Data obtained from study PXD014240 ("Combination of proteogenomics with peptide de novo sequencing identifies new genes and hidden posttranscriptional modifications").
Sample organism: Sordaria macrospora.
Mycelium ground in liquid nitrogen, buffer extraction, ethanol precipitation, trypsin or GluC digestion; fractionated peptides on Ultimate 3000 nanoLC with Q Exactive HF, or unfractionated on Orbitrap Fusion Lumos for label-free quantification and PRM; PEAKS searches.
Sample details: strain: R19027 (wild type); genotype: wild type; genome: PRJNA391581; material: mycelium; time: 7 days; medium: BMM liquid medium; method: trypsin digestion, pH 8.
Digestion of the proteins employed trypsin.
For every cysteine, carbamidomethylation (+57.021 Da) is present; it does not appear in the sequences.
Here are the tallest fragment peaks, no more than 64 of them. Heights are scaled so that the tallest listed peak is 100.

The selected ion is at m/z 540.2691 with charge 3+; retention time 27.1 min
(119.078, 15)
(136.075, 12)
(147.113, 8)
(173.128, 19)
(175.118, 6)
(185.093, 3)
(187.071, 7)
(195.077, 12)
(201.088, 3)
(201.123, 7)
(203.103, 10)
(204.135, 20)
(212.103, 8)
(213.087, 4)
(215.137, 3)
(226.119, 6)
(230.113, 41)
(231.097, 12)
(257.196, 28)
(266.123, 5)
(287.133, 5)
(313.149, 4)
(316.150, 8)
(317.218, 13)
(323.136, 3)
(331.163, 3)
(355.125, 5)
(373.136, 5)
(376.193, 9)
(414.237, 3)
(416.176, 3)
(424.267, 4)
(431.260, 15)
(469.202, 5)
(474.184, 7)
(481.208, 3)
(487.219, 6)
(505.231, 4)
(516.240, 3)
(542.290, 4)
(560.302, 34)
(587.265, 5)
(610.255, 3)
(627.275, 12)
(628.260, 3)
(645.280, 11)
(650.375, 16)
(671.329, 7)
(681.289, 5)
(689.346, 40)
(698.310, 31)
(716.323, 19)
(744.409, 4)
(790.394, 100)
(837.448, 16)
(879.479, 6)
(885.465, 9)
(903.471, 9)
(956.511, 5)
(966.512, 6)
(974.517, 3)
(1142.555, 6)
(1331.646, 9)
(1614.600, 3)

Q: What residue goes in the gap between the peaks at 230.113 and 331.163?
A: The interval measures 101.050 and matches threonine (T), residue mass 101.048.

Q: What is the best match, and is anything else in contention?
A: {"TQTQGEALTEENLGK": "99%"}

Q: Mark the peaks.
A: {"147.113": "y(1)", "187.071": "internal GE", "201.088": "internal EA", "203.103": "internal TE-CO", "204.135": "y(2)", "212.103": "b(2)-H2O", "213.087": "b(2)-NH3", "215.137": "internal LT", "230.113": "b(2)", "231.097": "internal TE", "287.133": "internal TQG", "313.149": "b(3)-H2O", "317.218": "y(3)", "331.163": "b(3)", "355.125": "internal EEN-H2O", "373.136": "internal EEN", "414.237": "y(4)-NH3", "416.176": "internal TQGE", "431.260": "y(4)", "474.184": "internal TEEN", "516.240": "b(5)", "542.290": "y(5)-H2O", "560.302": "y(5)", "627.275": "b(6)-H2O", "628.260": "b(6)-NH3", "645.280": "b(6)", "671.329": "y(6)-H2O", "689.346": "y(6)", "698.310": "b(7)-H2O", "716.323": "b(7)", "790.394": "y(7)", "885.465": "y(8)-H2O", "903.471": "y(8)", "956.511": "y(9)-H2O", "974.517": "y(9)", "1142.555": "y(11)-H2O"}